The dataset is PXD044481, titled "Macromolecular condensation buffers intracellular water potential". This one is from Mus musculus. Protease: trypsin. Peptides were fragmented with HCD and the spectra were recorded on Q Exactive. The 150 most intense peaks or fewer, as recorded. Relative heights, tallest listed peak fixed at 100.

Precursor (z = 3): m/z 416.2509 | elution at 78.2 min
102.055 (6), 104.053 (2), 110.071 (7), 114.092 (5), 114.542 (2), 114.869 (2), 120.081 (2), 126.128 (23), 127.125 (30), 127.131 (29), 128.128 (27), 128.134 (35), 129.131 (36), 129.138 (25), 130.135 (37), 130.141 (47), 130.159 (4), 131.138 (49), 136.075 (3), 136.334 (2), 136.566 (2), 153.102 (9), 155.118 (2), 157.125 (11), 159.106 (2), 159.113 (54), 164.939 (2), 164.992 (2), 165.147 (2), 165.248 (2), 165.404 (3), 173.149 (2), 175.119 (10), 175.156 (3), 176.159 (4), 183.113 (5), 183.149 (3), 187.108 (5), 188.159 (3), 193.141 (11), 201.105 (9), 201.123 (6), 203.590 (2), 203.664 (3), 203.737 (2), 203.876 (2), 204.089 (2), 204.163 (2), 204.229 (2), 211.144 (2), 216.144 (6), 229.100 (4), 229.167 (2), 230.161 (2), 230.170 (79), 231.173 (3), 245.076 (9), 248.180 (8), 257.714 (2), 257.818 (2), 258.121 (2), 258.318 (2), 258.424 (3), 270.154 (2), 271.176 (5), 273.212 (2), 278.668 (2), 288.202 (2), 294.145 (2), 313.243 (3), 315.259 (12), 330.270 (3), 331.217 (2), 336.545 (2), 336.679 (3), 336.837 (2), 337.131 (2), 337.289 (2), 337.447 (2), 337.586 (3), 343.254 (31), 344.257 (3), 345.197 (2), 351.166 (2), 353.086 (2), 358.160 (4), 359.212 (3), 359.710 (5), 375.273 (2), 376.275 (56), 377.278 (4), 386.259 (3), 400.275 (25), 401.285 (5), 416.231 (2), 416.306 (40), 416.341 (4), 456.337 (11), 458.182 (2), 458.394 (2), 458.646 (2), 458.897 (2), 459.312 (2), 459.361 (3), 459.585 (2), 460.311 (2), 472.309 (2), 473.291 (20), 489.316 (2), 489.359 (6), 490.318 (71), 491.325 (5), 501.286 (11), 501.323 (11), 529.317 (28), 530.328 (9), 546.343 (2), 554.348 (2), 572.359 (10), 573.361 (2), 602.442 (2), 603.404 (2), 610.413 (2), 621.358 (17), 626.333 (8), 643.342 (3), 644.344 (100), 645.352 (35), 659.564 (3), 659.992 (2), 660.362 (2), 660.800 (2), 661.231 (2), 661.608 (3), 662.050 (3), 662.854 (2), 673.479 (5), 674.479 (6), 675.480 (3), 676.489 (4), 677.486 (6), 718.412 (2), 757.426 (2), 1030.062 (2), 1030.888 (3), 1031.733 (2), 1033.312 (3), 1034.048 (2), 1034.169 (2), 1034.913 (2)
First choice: (+229.16)-LGEDLNK(+229.16) - very high, 98%
Theoretical neutral mass: 1245.7334 Da; Share of listed intensity explained: 63%; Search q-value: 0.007; Protein's organism: Mus musculus; Order not fixed by the main ion series: none
Explained peaks:
  376.28 y(1)
  490.32 y(2)
  603.40 y(3)
  343.25 b(1)
  400.28 b(2)
  529.32 b(3)
  644.34 b(4)
  757.43 b(5)
  472.31 y(2)-18
  473.29 y(2)-17
  626.33 b(4)-18
  315.26 a(1)
  501.32 a(3)
  245.08 int ED
  358.16 int EDL
  102.06 immonium E
  230.17 cleaved tag
  126.13 tag reporter
  127.13 tag reporter
  127.13 tag reporter
  128.13 tag reporter
  128.13 tag reporter
  129.13 tag reporter
  129.14 tag reporter
  130.14 tag reporter
  130.14 tag reporter
  131.14 tag reporter
  231.17 cleaved tag 13C
  344.26 b(1) 13C
  377.28 y(1) 13C
  491.33 y(2) 13C
  645.35 b(4) 13C